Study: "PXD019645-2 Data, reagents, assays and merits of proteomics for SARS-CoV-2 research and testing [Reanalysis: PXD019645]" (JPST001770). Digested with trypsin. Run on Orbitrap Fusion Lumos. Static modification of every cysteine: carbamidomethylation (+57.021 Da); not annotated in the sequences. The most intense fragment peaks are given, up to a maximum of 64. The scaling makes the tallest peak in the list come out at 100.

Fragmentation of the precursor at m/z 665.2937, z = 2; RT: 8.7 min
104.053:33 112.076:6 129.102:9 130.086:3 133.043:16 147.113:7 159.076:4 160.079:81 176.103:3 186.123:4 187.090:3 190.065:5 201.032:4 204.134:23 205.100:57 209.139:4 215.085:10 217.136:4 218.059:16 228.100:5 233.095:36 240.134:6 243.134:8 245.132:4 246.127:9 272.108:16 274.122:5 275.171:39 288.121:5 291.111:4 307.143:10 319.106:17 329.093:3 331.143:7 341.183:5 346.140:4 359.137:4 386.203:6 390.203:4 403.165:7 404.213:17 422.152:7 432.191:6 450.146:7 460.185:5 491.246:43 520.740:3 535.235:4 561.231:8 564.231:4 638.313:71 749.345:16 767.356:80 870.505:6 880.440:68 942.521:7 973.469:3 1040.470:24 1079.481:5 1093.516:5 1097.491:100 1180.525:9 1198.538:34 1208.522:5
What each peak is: y1+ = 147.113; y2+ = 204.134; y3+ = 275.171; y4+ = 404.213; y5+ = 491.246; y6+ = 638.313; y7+ = 767.356; y8+ = 880.440; y9+ = 1040.470; y9++ = 520.740; y10+ = 1097.491; y11+ = 1198.538; b2+ = 233.095; b4+ = 450.146; y1-H2O+ = 129.102; y1-NH3+ = 130.086; y2-H2O+ = 186.123; y4-H2O+ = 386.203; y7-H2O+ = 749.345; y10-H2O+ = 1079.481; y11-H2O+ = 1180.525; b2-H2O+ = 215.085; b3-H2O+ = 272.108; a2+ = 205.100; a4+ = 422.152; int. TG = 159.076; int. GC-CO = 190.065; int. GC = 218.059; int. LE = 243.134; int. CL-CO = 246.127; int. CL = 274.122; int. SEA = 288.121; int. TGC = 319.106; int. GCL = 331.143; int. LEF = 390.203; int. CLE = 403.165; int. TGCL = 432.191; int. GCLE = 460.185; M immonium = 104.053; C(cam) immonium = 133.043
Rank 1: MTGCLEFSEAGK
Est. probability: 99%
Not ruled out: none
Mods: only the fixed ones
Calculated monoisotopic mass: 1328.5741 Da
Mass error: -0.9 ppm
Share of listed intensity explained: 81%
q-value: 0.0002
Residues whose order the peaks leave open: none